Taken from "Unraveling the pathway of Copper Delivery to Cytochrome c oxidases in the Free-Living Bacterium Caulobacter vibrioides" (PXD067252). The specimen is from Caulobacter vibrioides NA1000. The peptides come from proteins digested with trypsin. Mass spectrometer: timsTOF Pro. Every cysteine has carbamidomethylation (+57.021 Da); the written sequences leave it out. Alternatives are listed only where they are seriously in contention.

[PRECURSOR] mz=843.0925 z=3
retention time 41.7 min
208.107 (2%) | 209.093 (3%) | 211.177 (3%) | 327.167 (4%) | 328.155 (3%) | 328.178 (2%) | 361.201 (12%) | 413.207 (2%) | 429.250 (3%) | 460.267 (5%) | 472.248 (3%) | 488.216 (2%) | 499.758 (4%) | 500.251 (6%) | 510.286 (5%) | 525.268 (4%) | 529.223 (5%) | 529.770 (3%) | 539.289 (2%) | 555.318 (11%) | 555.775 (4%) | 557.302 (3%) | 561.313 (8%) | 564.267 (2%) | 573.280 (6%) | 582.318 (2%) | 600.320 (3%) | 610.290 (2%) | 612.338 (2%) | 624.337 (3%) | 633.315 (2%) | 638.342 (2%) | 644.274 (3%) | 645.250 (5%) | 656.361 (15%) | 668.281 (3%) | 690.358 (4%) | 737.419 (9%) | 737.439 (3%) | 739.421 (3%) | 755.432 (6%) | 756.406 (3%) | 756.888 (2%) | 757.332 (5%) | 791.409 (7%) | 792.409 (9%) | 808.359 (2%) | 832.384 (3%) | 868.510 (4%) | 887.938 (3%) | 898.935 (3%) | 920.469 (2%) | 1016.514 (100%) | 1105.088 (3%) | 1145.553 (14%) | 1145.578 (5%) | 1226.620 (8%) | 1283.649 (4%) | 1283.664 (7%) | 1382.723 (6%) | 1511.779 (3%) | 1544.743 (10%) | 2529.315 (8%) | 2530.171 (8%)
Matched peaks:
361.201: y2
460.267: y3
561.313: y4
690.358: y5
791.409: y6
1016.514: y8
1145.553: y9
573.280: y9^2+
1544.743: y14
555.318: b6
656.361: b7
755.432: b8
868.510: b9
1226.620: b13
1283.649: b14
1382.723: b15
1511.779: b16
499.758: y8-H2O^2+
500.251: y8-NH3^2+
564.267: y9-H2O^2+
638.342: b7-H2O
737.419: b8-H2O
327.167: internal-PQT
Match: VLDGAVTVLDGN(deam)AGVEPQTETVWR - 95%
Chemical formula: C110H175N29O39; Calculated monoisotopic mass: 2526.2602 Da; Error: -1.8 ppm; Intensity explained: 64%; Cleavages seen: 14 of 23; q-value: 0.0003; Source protein: Elongation factor G (fusA, B8H414); Location: 98-121; Order not fixed by the main ion series: V1-V6, G11-A13, P17-Q18, W23-R24